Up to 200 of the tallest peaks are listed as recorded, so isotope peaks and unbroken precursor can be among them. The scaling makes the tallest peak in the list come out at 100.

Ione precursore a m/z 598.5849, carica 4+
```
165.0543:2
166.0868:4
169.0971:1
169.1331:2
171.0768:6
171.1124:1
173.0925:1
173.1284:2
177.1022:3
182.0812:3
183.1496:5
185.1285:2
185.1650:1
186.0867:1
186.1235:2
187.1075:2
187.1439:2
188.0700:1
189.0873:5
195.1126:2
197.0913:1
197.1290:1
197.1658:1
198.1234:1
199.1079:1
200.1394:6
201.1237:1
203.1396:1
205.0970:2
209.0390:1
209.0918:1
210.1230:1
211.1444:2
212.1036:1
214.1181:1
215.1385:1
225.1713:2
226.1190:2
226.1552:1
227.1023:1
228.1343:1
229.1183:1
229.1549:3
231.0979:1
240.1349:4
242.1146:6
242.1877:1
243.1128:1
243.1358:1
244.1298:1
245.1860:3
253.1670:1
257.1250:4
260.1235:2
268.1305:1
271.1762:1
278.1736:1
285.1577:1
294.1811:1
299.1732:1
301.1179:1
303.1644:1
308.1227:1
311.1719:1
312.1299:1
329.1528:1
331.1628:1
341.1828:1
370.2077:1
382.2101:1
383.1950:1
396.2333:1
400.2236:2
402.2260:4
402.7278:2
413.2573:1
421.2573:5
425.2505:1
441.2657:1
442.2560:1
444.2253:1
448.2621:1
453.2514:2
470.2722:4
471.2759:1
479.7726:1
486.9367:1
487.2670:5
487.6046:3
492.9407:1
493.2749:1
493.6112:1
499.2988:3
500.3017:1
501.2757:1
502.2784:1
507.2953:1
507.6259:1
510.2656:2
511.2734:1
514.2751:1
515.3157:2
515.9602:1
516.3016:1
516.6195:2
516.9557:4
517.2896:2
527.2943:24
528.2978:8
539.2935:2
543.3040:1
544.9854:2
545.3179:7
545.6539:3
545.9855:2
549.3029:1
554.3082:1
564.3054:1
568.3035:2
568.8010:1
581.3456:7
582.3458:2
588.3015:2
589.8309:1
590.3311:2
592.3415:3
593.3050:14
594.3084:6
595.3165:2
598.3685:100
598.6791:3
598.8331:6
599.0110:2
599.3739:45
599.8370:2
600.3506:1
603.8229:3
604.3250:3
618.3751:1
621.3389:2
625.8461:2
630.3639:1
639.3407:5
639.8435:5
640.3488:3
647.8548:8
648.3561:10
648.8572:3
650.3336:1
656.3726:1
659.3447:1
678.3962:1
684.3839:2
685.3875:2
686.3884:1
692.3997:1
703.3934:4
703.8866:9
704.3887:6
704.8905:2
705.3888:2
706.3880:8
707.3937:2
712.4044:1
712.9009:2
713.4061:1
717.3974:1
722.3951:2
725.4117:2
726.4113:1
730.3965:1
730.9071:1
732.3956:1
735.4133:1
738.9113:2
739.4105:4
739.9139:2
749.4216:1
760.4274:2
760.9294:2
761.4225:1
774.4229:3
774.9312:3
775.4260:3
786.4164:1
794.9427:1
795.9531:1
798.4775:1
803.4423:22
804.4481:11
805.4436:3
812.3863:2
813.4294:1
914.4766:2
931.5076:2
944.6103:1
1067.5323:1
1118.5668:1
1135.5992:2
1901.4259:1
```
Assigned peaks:
y1: 166.0868
y3: 421.2573
y5: 593.3050
y6: 706.3880
y7: 803.4423
y7^2: 402.2260
y8: 931.5076
y10: 1135.5992
y10^2: 568.3035
y13^2: 717.3974
y14^2: 774.4229
y14^3: 516.6195
b2: 189.0873
b3: 260.1235
b4: 331.1628
b6: 588.3015
b9^2: 479.7726
b14^2: 730.9071
b15^2: 794.9427
b17^3: 600.3506
y7-17: 786.4164
y8-17: 914.4766
y10-17: 1118.5668
y12-17^2: 659.3447
b2-18: 171.0768
b3-18: 242.1146
b14-17^2: 722.3951
internal TAA-18: 226.1190
internal TAA: 244.1298
internal AAK: 271.1762
internal NVA: 285.1577
internal PLGD: 383.1950
internal AAKE: 400.2236
internal PLGDR: 539.2935
y7^2 13C: 402.7278
y10^2 13C: 568.8010
y5 13C: 594.3084
y5 13C2: 595.3165
y6 13C: 707.3937
y14^2 13C: 774.9312
y14^2 13C2: 775.4260
y7 13C: 804.4481
Interpretation: STAAKEKKNVAKGFQPLGDRVF (prob. 99%)
Mods: none
Formula: C107H175N31O31
Share of listed intensity explained: 23%
Protein's organism: Nitrospira moscoviensis
Order taken from the database: S1-T2, K5-E6, V10-K12, G13-F14, G18-D19, R20-V21

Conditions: Organism: Nitrospira moscoviensis. Sample conditions: strain: M-1; genome: NZ_CP011801.1; material: cells; medium: NOB mineral salts medium with nitrite; setting: membrane bioreactor, steady state; extract: membrane protein fraction (DDM solubilised). The protein sample was treated with chymotrypsin for digestion. The peptides were measured on Q Exactive.